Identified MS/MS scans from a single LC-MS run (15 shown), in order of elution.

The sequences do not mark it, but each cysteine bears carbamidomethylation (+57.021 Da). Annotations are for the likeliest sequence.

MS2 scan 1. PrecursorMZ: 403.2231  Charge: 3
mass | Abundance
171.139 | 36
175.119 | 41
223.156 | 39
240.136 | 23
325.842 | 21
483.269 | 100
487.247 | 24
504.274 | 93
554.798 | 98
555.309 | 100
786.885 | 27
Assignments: y1 at 175.12, y9(2+) at 504.27, y10(2+) at 554.80
ID: VTSGYIARNAR (confidence 90%)
Molecular formula: C51H86N18O16
Bonds covered: 3 of 10
Source protein: TRAP transporter small permease protein (KBY27_11630, A0A9Q3WLH4)
Location: 121-131

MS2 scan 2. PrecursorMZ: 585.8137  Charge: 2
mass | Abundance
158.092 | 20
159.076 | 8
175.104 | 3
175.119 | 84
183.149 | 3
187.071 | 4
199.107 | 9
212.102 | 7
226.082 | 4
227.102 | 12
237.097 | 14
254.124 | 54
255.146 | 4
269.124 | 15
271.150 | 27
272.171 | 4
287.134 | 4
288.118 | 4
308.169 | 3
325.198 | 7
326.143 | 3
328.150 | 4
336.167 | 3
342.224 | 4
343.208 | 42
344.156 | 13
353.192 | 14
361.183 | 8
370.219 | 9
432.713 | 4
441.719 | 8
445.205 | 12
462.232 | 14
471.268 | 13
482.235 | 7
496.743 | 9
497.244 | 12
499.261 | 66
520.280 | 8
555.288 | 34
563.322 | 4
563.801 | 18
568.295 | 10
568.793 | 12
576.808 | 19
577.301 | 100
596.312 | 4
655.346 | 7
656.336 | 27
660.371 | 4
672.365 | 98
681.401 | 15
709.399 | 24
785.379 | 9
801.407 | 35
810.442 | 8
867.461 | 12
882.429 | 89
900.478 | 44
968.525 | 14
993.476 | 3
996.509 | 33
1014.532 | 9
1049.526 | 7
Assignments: y1 at 175.12, y3 at 361.18, y4 at 462.23, y6 at 672.37, y7 at 801.41, y8 at 900.48, b2 at 271.15, b3 at 370.22, b4 at 499.26, b5 at 596.31, b6 at 709.40, b7 at 810.44, b8 at 867.46, b9 at 996.51, y1-NH3 at 158.09, y2-NH3 at 287.13, y3-NH3 at 344.16, y4-NH3 at 445.21, y9-NH3(2+) at 520.28, b2-NH3 at 254.12, b3-NH3 at 353.19, b4-NH3 at 482.24, a3 at 342.22, a4 at 471.27, a6 at 681.40, precursor-H2O(2+) at 576.81, precursor-NH3(2+) at 577.30, int GE at 187.07, int EP-CO at 199.11, int EP at 227.10, int TGE at 288.12
ID: NRVEPITGER (confidence 99%)
Molecular formula: C48H83N17O17
Bonds covered: 8 of 9
Source protein: Restriction endonuclease type II NotI domain-containing protein (SPO1048, Q5LUK6)
Location: 110-119
Likely interfering peptide: ASQPETPDAPR (2+, m/z 584.78): b2 at 159.08, y2 at 272.17, y3 at 343.21, y5 at 555.29, y6 at 656.34, y7 at 785.38, y8 at 882.43

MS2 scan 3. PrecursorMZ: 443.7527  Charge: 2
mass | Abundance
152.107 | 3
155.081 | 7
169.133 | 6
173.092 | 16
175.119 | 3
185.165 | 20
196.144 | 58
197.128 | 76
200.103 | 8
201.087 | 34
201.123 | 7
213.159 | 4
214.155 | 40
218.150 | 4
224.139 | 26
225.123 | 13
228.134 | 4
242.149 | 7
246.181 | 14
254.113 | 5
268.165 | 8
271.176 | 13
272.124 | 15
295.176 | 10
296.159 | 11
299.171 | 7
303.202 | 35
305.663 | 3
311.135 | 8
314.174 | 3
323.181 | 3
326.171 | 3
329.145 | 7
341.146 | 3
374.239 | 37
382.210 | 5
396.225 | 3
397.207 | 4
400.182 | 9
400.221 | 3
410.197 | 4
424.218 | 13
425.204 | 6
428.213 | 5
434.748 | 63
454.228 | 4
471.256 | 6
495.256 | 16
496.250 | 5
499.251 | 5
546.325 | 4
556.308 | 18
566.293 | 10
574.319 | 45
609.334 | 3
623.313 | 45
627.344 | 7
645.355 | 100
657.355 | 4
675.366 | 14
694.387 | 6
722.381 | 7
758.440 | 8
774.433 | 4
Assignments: y2 at 246.18, y3 at 303.20, y4 at 374.24, y6 at 574.32, y7 at 645.36, y7(2+) at 323.18, y8 at 758.44, b2 at 242.15, y6-H2O at 556.31, y7-H2O at 627.34, y7-H2O(2+) at 314.17, b2-H2O at 224.14, b2-NH3 at 225.12, b3-H2O at 295.18, b3-NH3 at 296.16, b4-H2O at 424.22, b4-NH3 at 425.20, b5-H2O at 495.26, b6-H2O at 566.29, b7-H2O at 623.31, b8-H2O at 722.38, a2 at 214.16, precursor-H2O(2+) at 434.75, int AE-CO at 173.09, int AAG at 200.10, int AE at 201.09, int AGV at 228.13, int AEA-H2O at 254.11, int AEA at 272.12, int AAGV at 299.17, int EAAG at 329.15
ID: QLAEAAGVK (confidence 99%)
Molecular formula: C38H67N11O13
Bonds covered: 6 of 8
Source protein: Outer membrane protein, 28Kda (omp28, Q5LTI5)
Location: 172-180

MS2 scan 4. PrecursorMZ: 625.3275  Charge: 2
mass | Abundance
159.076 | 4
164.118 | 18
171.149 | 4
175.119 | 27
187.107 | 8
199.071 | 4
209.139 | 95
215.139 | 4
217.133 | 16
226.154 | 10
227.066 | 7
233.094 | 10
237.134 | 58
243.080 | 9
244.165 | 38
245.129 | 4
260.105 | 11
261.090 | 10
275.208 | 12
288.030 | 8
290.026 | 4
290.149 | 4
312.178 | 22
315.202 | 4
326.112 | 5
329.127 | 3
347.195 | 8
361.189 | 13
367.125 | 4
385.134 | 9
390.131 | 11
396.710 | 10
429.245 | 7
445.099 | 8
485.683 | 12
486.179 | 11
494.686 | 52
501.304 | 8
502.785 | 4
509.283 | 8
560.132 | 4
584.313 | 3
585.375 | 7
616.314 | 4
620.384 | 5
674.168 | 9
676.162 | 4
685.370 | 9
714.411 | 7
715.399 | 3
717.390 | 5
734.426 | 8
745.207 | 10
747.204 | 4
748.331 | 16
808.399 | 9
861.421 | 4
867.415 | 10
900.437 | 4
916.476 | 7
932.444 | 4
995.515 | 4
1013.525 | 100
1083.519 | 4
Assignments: y5 at 585.38, y6 at 714.41, y8 at 916.48, y9 at 1013.53, b2 at 237.13, y9-H2O at 995.52, b7-H2O at 748.33, a2 at 209.14, precursor-H2O(2+) at 616.31
ID: HVPSDETRPVL (confidence 90%)
Molecular formula: C54H88N16O18
Bonds covered: 4 of 10
Source protein: Membrane protein, putative (SPO0850, Q5LV52)
Location: 488-498

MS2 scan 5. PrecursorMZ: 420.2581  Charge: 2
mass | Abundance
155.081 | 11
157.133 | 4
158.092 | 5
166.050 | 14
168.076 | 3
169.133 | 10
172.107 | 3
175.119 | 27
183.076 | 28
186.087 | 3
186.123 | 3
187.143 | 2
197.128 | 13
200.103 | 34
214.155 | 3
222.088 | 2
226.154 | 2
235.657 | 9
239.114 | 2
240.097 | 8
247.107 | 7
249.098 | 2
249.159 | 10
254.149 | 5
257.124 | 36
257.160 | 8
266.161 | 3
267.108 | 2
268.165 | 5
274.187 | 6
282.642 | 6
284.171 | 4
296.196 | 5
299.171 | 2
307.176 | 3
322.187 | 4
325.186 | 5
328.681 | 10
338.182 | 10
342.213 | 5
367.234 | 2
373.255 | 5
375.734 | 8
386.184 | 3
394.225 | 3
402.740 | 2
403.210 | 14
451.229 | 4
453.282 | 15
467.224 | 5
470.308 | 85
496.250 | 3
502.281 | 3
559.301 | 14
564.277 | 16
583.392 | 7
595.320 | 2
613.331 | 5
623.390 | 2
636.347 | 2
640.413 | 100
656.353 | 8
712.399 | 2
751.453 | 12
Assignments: y1 at 175.12, y2 at 274.19, y3 at 373.26, y4 at 470.31, y4(2+) at 235.66, y5 at 583.39, y6 at 640.41, b2 at 200.10, b3 at 257.12, y1-NH3 at 158.09, y2-NH3 at 257.16, y4-NH3 at 453.28, y6-NH3 at 623.39, b2-NH3 at 183.08, b3-H2O at 239.11, b3-NH3 at 240.10, a2 at 172.11, int PV-CO at 169.13, int QG at 186.09, int PV at 197.13, int GLP at 268.17, int PVV at 296.20, int QGL at 299.17, int GLPV at 367.23
ID: AQGLPVVR (confidence 99%)
Molecular formula: C37H66N12O10
Bonds covered: 6 of 7
Source protein: UDP-N-acetylmuramate--L-alanine ligase (murC, Q5LU62)
Location: 92-99

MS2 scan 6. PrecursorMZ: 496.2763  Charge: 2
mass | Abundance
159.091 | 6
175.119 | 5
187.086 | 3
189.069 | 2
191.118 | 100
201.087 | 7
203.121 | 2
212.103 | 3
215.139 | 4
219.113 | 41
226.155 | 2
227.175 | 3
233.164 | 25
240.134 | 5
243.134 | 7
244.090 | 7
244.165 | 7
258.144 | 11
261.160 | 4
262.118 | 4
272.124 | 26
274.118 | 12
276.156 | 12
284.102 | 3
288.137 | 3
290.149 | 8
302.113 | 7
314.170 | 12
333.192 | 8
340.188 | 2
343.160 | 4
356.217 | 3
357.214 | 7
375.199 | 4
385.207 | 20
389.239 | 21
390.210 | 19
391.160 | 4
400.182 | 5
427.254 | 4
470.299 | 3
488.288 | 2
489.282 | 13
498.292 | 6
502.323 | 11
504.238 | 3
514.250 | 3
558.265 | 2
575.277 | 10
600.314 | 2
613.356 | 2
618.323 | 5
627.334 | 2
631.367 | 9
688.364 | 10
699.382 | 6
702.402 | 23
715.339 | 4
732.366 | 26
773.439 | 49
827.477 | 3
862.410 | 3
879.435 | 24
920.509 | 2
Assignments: y2 at 276.16, y3 at 389.24, y4 at 502.32, y5 at 631.37, y6 at 702.40, y7 at 773.44, y8 at 920.51, b2 at 219.11, b3 at 290.15, y2-H2O at 258.14, y5-H2O at 613.36, a2 at 191.12, int AE at 201.09, int EI-CO at 215.14, int IL at 227.18, int EI at 243.13, int AAE at 272.12, int AEI at 314.17, int EIL at 356.22, int AAEI at 385.21, int AEIL at 427.25
ID: AFAAEILEK (confidence 99%)
Molecular formula: C46H74N10O14
Bonds covered: 7 of 8
Source protein: Aminotransferase (SPO2589, Q5LQA4)
Location: 335-343
Likely interfering peptide: IFNEVGWK (2+, m/z 496.76): b2 at 261.16, y2 at 333.19, b3 at 375.20, y4 at 489.28, y5 at 618.32, y6 at 732.37, y7 at 879.44

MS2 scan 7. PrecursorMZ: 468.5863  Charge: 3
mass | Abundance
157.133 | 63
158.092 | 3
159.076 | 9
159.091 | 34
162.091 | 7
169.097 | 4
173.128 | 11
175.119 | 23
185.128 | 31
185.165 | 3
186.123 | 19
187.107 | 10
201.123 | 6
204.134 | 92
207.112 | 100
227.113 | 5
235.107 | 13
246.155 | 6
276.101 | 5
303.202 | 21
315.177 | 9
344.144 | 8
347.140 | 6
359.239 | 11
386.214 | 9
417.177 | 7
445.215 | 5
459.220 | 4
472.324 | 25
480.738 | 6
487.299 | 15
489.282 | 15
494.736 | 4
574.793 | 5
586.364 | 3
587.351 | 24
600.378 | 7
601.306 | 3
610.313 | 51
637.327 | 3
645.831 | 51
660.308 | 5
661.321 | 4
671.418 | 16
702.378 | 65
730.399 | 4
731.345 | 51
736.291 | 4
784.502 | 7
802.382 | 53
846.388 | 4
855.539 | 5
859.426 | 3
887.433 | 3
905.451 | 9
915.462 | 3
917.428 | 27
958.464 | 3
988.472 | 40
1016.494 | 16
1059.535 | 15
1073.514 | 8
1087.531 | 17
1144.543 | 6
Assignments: y2 at 204.13, y3 at 303.20, y4 at 489.28, y8 at 905.45, y10(2+) at 574.79, y11(2+) at 610.31, y12(2+) at 645.83, b2 at 185.13, b9 at 915.46, y2-H2O at 186.12, y2-NH3 at 187.11, y8-H2O at 887.43, y11-H2O(2+) at 601.31, a2 at 157.13, precursor(2+) at 702.38, int ASR at 315.18, int AASR at 386.21, int PFGD at 417.18, imm(W) at 159.09
ID: LAASRPFGDWVGK (confidence 99%)
Molecular formula: C65H98N18O17
Bonds covered: 7 of 12
Source protein: Glutamate synthase [NADPH] large chain (gltB, Q5LLZ6)
Location: 445-457
Likely interfering peptide: SALSGMAIALPSKR (3+, m/z 467.93): b2 at 159.08, y1 at 175.12, y4 at 487.30, y5 at 600.38, y6 at 671.42, y7 at 784.50, y8 at 855.54

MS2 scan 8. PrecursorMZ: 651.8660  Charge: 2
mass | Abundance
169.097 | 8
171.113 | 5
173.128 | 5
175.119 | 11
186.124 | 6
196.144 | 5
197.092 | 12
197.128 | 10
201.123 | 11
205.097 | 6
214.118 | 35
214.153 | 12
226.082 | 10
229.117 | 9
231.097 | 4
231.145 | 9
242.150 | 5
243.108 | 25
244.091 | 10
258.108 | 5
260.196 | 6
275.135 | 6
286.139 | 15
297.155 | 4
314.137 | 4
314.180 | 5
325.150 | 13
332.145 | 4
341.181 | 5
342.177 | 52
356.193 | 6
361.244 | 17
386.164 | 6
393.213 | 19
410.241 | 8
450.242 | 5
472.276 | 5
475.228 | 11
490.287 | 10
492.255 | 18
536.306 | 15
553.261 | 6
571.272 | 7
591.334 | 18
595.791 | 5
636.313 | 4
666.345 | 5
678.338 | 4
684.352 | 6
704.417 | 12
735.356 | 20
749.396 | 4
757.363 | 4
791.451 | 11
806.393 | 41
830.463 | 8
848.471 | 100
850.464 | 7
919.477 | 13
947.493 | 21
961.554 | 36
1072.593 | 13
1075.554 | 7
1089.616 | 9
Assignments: y2 at 260.20, y3 at 361.24, y4 at 490.29, y5 at 591.33, y6 at 704.42, y7 at 791.45, y8 at 848.47, y9 at 961.55, y10 at 1089.62, b2 at 214.12, b3 at 342.18, y4-H2O at 472.28, y8-H2O at 830.46, y10-NH3 at 1072.59, y10-H2O(2+) at 536.31, b2-NH3 at 197.09, b3-NH3 at 325.15, a2 at 186.12, a3 at 314.18, int IG at 171.11, int SL-CO at 173.13, int SL at 201.12, int QI-CO at 214.15, int TE at 231.10, int QI at 242.15, int NQ at 243.11, int TET-H2O at 314.14, int TET at 332.15, int NQI at 356.19
ID: VNQIGSLTETLK (confidence 99%)
Molecular formula: C56H99N15O20
Bonds covered: 9 of 11
Source protein: Enolase (eno, Q5LQL4)
Location: 338-349
Likely interfering peptide: VEGAPTLADFQR (2+, m/z 652.33): y1 at 175.12, b2 at 229.12, b3 at 286.14, y3 at 450.24, y5 at 636.31, y6 at 749.40, y8 at 947.49, y10 at 1075.55

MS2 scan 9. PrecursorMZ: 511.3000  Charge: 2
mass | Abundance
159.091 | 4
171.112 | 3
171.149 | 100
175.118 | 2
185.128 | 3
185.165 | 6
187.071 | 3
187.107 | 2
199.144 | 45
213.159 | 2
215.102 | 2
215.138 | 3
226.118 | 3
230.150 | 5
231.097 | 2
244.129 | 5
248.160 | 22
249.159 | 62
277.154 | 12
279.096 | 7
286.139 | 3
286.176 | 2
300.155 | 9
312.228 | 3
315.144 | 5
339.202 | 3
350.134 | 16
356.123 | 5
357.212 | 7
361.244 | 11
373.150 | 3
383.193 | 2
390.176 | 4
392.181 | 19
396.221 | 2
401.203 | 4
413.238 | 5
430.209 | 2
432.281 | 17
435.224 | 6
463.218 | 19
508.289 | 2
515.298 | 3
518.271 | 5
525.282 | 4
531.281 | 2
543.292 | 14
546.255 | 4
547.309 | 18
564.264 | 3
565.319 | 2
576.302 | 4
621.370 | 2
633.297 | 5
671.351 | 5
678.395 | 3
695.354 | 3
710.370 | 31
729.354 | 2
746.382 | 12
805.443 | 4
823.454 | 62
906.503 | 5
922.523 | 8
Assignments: y2 at 248.16, y3 at 361.24, y4 at 432.28, y5 at 547.31, y6 at 710.37, y7 at 823.45, y8 at 922.52, b2 at 199.14, b3 at 312.23, y2-H2O at 230.15, y7-H2O at 805.44, a2 at 171.15, int AL at 185.13, int VL-CO at 185.17, int DA at 187.07, int VL at 213.16, int LT at 215.14, int YD at 279.10, int ALT at 286.18, int DAL at 300.16, int YDA at 350.13, int LYD at 392.18, int DALT at 401.20, int LYDA at 463.22
ID: VVLYDALTK (confidence 99%)
Molecular formula: C48H80N10O14
Bonds covered: 7 of 8
Source protein: Uncharacterized protein (SPO3325, Q5LN87)
Location: 265-273
Likely interfering peptide: YILDKWQG (2+, m/z 511.77): b2 at 277.15, y3 at 390.18, y4 at 518.27, y5 at 633.30, y6 at 746.38

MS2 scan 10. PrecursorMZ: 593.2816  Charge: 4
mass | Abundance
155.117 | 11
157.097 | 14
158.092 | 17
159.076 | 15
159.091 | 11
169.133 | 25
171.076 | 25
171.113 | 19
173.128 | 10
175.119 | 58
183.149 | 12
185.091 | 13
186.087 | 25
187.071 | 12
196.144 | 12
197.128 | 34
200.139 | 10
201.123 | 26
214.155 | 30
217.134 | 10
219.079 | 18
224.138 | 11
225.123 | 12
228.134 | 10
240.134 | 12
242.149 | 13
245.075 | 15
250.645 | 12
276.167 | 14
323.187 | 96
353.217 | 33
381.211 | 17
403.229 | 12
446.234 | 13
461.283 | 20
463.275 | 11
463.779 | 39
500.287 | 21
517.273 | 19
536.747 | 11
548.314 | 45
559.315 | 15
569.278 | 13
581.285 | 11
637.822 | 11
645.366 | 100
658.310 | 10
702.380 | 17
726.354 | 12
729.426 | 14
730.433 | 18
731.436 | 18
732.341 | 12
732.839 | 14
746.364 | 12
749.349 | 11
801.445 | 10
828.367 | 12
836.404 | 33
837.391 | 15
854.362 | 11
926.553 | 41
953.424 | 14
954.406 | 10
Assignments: y4 at 461.28, y5 at 548.31, y6 at 645.37, y6(2+) at 323.19, y14(2+) at 749.35, b2 at 242.15, b2-H2O at 224.14, b2-NH3 at 225.12, b4-NH3 at 381.21, b6-NH3 at 569.28, b14-H2O(2+) at 732.34, a2 at 214.16, imm(W) at 159.09, b14-H2O(2+) isotope at 732.84
ID: QLGVMGWTHVEGADEDPSTGRK (confidence 90%)
Molecular formula: C100H156N30O35S
Bonds covered: 5 of 21
Source protein: type I site-specific deoxyribonuclease (hsdR, Q5LPW4)
Location: 20-41

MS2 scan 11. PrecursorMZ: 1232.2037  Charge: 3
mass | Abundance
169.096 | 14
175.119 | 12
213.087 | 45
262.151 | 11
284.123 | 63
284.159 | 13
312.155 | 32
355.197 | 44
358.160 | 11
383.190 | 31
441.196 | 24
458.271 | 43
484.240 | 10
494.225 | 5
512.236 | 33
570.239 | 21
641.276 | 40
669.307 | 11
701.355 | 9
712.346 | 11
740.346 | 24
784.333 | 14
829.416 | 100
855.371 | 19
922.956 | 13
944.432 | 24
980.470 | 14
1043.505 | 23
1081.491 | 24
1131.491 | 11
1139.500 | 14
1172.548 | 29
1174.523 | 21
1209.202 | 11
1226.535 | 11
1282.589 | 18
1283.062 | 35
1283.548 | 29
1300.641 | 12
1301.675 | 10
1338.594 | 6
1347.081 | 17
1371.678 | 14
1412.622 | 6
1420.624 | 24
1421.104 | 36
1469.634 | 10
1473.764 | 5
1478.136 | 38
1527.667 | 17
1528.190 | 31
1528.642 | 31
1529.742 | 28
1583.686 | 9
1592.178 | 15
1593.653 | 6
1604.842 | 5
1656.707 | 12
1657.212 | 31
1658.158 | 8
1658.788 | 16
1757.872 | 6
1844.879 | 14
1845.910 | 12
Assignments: y1 at 175.12, y2 at 262.15, y4 at 458.27, y6 at 701.36, y8 at 829.42, y9 at 944.43, y10 at 1043.51, y11 at 1172.55, y12 at 1300.64, y13 at 1371.68, y15 at 1529.74, y16 at 1658.79, y17 at 1757.87, y18 at 1844.88, y18(2+) at 922.96, y19(2+) at 980.47, y21(2+) at 1081.49, y23(2+) at 1174.52, y26(2+) at 1347.08, y27(2+) at 1420.62, y28(2+) at 1478.14, y29(2+) at 1527.67, y30(2+) at 1592.18, y31(2+) at 1656.71, b2 at 169.10, b3 at 284.12, b4 at 383.19, b5 at 512.24, b6 at 641.28, b7 at 740.35, b8 at 855.37, b10 at 1131.49, y26-NH3(2+) at 1338.59, y28-NH3(2+) at 1469.63, y30-NH3(2+) at 1583.69, b5-H2O at 494.23, a4 at 355.20, a5 at 484.24, a7 at 712.35, precursor-NH3(3+) at 1226.54, int PD at 213.09, int PVS at 284.16, int PDV at 312.16, int VEE at 358.16, int PDVE at 441.20, int PDVEE at 570.24, int PDVEEV at 669.31, y31(2+) isotope at 1657.21
ID: APDVEEVDFETDADSDDSVEGTAKEVDGANEPVSR (confidence 99%)
Molecular formula: C151H232N40O68
Bonds covered: 26 of 34
Source protein: HemY domain protein (SPO3851, Q5LLS0)
Location: 459-493

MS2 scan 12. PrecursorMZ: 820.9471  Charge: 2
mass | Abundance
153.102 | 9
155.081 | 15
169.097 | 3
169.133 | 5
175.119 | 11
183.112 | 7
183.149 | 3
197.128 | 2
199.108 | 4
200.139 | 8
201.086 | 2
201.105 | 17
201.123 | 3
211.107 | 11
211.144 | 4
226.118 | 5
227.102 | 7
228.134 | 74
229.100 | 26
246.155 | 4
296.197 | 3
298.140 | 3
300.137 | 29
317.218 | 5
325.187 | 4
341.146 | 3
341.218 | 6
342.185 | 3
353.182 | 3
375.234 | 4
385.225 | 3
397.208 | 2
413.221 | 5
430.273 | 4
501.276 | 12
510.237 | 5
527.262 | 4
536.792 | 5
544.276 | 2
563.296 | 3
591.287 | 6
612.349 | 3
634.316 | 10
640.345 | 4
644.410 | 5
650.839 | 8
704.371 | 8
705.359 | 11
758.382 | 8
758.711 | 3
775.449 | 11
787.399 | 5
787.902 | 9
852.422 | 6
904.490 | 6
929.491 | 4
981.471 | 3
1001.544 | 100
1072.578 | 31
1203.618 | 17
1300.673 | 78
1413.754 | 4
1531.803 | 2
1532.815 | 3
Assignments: y1 at 175.12, y2 at 246.16, y4 at 430.27, y6 at 644.41, y7 at 775.45, y8 at 904.49, y9 at 1001.54, y9(2+) at 501.28, y10 at 1072.58, y10(2+) at 536.79, y11 at 1203.62, y12 at 1300.67, y12(2+) at 650.84, y13 at 1413.75, b2 at 228.13, b3 at 341.22, b6 at 640.35, b2-NH3 at 211.11, a2 at 200.14, a6 at 612.35, int AP at 169.10, int LP-CO at 183.15, int PE-CO at 199.11, int PM-CO at 201.11, int LP at 211.14, int PE at 227.10, int PM at 229.10, int APE at 298.14, int PMA at 300.14, int NLP at 325.19, int LPM at 342.19, int LPMA at 413.22
ID: LNLPMAPEMTLAIAR (confidence 99%)
Molecular formula: C72H125N19O20S2
Bonds covered: 11 of 14
Source protein: Transglycosylase, Slt family (SPO3555, Q5LMK8)
Location: 497-511

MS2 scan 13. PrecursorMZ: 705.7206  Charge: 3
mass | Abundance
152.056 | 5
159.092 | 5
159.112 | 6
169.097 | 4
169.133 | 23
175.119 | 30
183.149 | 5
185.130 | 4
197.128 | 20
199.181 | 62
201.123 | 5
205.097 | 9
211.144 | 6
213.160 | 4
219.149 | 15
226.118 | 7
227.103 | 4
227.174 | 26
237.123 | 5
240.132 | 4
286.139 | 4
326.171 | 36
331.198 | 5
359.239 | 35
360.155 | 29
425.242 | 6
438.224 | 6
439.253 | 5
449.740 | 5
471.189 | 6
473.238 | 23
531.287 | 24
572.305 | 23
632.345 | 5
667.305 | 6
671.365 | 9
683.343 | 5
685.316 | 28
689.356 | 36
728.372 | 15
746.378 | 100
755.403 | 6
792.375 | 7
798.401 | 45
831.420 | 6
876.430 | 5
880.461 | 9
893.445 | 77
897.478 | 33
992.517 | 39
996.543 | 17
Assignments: y1 at 175.12, y3 at 359.24, y5 at 531.29, y7 at 689.36, y8 at 746.38, y9 at 893.45, y10 at 992.52, b2 at 227.17, y8-H2O at 728.37, y9-H2O(2+) at 438.22, a2 at 199.18, int PV-CO at 169.13, int IP-CO at 183.15, int LA at 185.13, int PV at 197.13, int FG at 205.10, int IP at 211.14, int LV at 213.16, int EP at 227.10, int GDL at 286.14, int PVE at 326.17, int PFD at 360.16, int IPVE at 439.25, int VEPF at 473.24, int PFDLV at 572.31, int PVEPFD at 685.32
ID: IIPVEPFDLVVFGGTGDLAR (confidence 90%)
Molecular formula: C99H155N23O28
Bonds covered: 8 of 19
Source protein: Glucose-6-phosphate 1-dehydrogenase (zwf-1, Q5LRS7)
Location: 5-24

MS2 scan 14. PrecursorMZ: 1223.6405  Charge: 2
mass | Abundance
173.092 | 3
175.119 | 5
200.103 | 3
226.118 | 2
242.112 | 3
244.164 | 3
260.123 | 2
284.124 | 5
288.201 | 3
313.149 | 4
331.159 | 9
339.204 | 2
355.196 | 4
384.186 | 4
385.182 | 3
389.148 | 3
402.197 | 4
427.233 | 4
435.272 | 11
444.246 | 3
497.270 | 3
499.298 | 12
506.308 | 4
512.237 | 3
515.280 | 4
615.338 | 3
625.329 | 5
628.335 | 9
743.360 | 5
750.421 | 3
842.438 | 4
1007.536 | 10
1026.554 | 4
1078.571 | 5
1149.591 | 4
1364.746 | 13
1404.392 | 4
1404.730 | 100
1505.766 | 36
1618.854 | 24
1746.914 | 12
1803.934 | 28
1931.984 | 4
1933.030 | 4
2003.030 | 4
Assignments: y1 at 175.12, y2 at 288.20, y3 at 435.27, y4 at 506.31, y6 at 750.42, y8 at 1007.54, y9 at 1078.57, y10 at 1149.59, y13 at 1404.73, y14 at 1505.77, y15 at 1618.85, y16 at 1746.91, y17 at 1803.93, y18 at 1931.98, y19 at 2003.03, b5 at 444.25, b6 at 515.28, b4-H2O at 355.20, b6-H2O at 497.27, b7-H2O at 625.33, int TA at 173.09, int AQ at 200.10, int STA-H2O at 242.11, int STA at 260.12, int STAA at 331.16, int AQGQ at 385.18, int EQM at 389.15
ID: LSTAAAQGQLTPASAAEQMLAFLR (confidence 99%)
Molecular formula: C106H176N30O34S
Bonds covered: 15 of 23
Source protein: LAO/AO transport system ATPase (SPO0973, Q5LUT0)
Location: 300-323

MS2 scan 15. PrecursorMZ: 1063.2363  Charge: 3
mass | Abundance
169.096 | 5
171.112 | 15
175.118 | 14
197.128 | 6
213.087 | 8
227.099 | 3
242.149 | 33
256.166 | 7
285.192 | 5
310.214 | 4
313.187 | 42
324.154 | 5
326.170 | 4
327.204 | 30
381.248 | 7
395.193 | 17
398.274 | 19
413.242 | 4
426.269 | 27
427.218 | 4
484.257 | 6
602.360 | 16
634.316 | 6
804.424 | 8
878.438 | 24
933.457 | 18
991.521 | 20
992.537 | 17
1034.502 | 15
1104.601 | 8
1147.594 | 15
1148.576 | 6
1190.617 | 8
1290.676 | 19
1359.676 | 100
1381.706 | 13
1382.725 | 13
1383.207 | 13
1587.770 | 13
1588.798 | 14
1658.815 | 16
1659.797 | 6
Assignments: y1 at 175.12, y5 at 602.36, y7 at 804.42, y8 at 933.46, y9 at 1034.50, y10 at 1147.59, y12 at 1359.68, y14 at 1587.77, y15 at 1658.82, y26(2+) at 1381.71, b2 at 171.11, b3 at 242.15, b4 at 313.19, b5 at 426.27, b13 at 1190.62, a4 at 285.19, a5 at 398.27, int AP at 169.10, int PD at 213.09, int AAL at 256.17, int PPE at 324.15, int DLP at 326.17, int PPEA at 395.19, int PDLT at 427.22, int PAAMI at 484.26
ID: AVAALPPEAPAAMILLADLPDLTESDLNTVR (confidence 90%)
Molecular formula: C141H235N35O46S
Bonds covered: 14 of 30
Source protein: MobA-like NTP transferase domain-containing protein (SPO1627, Q5LSY7)
Location: 85-115

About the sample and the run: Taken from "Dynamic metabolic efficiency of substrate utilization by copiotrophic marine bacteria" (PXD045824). Species listed for the study: Alteromonas macleodii and Ruegeria pomeroyi DSS-3. Sample details: strain: DSS-3; material: cells; medium: acetate. Protease: trypsin. The data come from Orbitrap Fusion.